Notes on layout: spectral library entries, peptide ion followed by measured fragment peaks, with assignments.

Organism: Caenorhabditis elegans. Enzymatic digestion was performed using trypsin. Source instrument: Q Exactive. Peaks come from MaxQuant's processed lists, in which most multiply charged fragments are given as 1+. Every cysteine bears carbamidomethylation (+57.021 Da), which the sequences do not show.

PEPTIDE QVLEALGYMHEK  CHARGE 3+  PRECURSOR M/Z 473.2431
147.1122 [16] [y1]
152.0573 [2]
155.1176 [3]
157.1330 [10] [internal AL-CO]
159.0910 [13]
164.5962 [2]
173.0914 [5] [internal EA-CO]
175.5367 [2]
182.1282 [21]
183.1126 [39]
185.1284 [8] [internal AL]
185.1639 [4]
187.1447 [2]
193.0968 [10]
197.1285 [9]
200.1390 [20] [a2]
201.0865 [8] [internal EA]
201.1229 [10]
210.1233 [11] [b2-H2O]
215.1383 [27] [internal LE-CO]
218.0266 [2]
228.1325 [6] [b2]
242.1482 [3] [internal ALG]
243.1332 [32] [internal LE]
258.1450 [10] [y2-H2O]
262.1461 [4]
267.1088 [8] [internal HE]
269.1055 [5] [internal MH]
276.1543 [12] [y2]
296.1609 [3] [internal LEA-H2O]
296.1943 [5]
314.1696 [16] [internal LEA]
323.2075 [5] [b3-H2O]
324.1902 [6] [b3-NH3]
354.1576 [3] [y5^2+]
376.2075 [6]
382.6732 [16] [y6^2+]
385.6579 [2]
398.1526 [2]
401.2126 [6]
413.2121 [29] [y3]
452.2495 [30] [b4-H2O]
453.2377 [9] [b4-NH3]
461.1945 [4]
480.2916 [2]
489.1878 [4] [internal GYMH]
523.2875 [49] [b5-H2O]
530.2521 [6] [y9-H2O^2+]
544.2551 [27] [y4]
572.3143 [2]
577.7814 [2]
618.2334 [10]
632.3643 [2]
693.3931 [4] [b7-H2O]
702.4159 [2]
707.3163 [11] [y5]
751.4095 [9]
764.3371 [100] [y6]
877.4250 [11] [y7]
948.4556 [4] [y8]
993.7595 [3]
995.4791 [2]
1015.4266 [2]
1077.5157 [3] [y9]
Certainty: almost certain

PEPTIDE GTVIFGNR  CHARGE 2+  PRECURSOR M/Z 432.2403
141.0660 [6] [b2-H2O]
143.1176 [1]
145.0970 [5]
147.1124 [4]
152.0566 [2]
158.0923 [4] [y1-NH3]
159.0765 [7] [b2]
159.1128 [2]
173.0918 [1]
173.1280 [3] [internal TV-CO]
175.1188 [20] [y1]
183.1491 [25]
185.1647 [15] [internal VI-CO]
187.0540 [5]
195.1129 [2]
197.1290 [1]
201.1231 [2] [internal TV]
208.9529 [7]
210.9498 [9]
211.1441 [5]
212.1390 [5]
213.1589 [4] [internal VI]
215.0478 [1]
217.1366 [1]
228.6497 [1]
233.1656 [1]
240.1342 [42] [b3-H2O]
258.1446 [7] [b3]
264.1701 [2]
269.1246 [1]
272.1353 [3] [y2-NH3]
302.0791 [1]
310.1757 [2]
326.1710 [4]
329.1565 [4] [y3-NH3]
340.1988 [11]
343.2344 [2] [a4]
345.9774 [2]
346.1834 [24] [y3]
357.2243 [3]
362.0277 [2]
371.2293 [1] [b4]
375.1991 [2]
385.2201 [2]
456.2957 [5]
476.2242 [7] [y4-NH3]
493.2514 [100] [y4]
538.2621 [19]
543.3248 [15]
560.2616 [1]
589.3116 [2] [y5-NH3]
606.3356 [71] [y5]
653.2882 [33]
689.4373 [2]
690.4408 [6]
705.4037 [22] [y6]
757.3660 [15]
766.3732 [26]
Certainty: almost certain